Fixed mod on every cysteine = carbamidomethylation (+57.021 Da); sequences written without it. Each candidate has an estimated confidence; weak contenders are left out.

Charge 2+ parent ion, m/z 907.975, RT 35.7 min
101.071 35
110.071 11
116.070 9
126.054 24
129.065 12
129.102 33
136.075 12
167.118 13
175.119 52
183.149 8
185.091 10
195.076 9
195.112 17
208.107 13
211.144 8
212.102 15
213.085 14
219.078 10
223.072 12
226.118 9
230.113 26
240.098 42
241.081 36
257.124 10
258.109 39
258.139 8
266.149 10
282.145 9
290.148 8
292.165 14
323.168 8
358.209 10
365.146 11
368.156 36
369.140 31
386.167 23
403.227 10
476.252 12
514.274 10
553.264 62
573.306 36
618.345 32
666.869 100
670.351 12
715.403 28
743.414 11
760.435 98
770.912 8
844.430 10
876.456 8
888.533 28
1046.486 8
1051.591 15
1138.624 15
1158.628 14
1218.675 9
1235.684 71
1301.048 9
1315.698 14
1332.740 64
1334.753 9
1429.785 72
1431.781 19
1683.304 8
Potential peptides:
  QEQPPPSYKPLFLDR	99%
PTMs: none | Calculated mass: 1813.9363 Da | Explained intensity: 73% | Backbone bonds with an ion: 11 of 14 | Neutral mass: 1813.935 Da | Order taken from the database: Q1-E2, P10-F12
Assigned peaks: y1 (175.119), y2 (290.148), y3 (403.227), y6 (760.435), y7 (888.533), y8 (1051.591), y9 (1138.624), y10 (1235.684), y10(2+) (618.345), y11 (1332.740), y11(2+) (666.869), y12 (1429.785), y12(2+) (715.403), b2 (258.109), b3 (386.167), y6-17 (743.414), y11-17 (1315.698), y13-17(2+) (770.912), b2-18 (240.098), b2-17 (241.081), b3-18 (368.156), b3-17 (369.140), a1 (101.071), a2 (230.113), internal-PP-28 (167.118), internal-PL-28 (183.149), internal-PS (185.091), internal-PP (195.112), internal-PL (211.144), internal-QP (226.118), internal-PPS (282.145), internal-YK (292.165), internal-PSYK (476.252), internal-PPSYK (573.306), imm. Y (136.075)

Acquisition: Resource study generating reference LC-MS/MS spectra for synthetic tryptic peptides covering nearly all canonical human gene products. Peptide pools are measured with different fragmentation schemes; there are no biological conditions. Sample conditions: run type: standard. Fragment ions were generated by HCD. Origin: chemical peptide synthesis.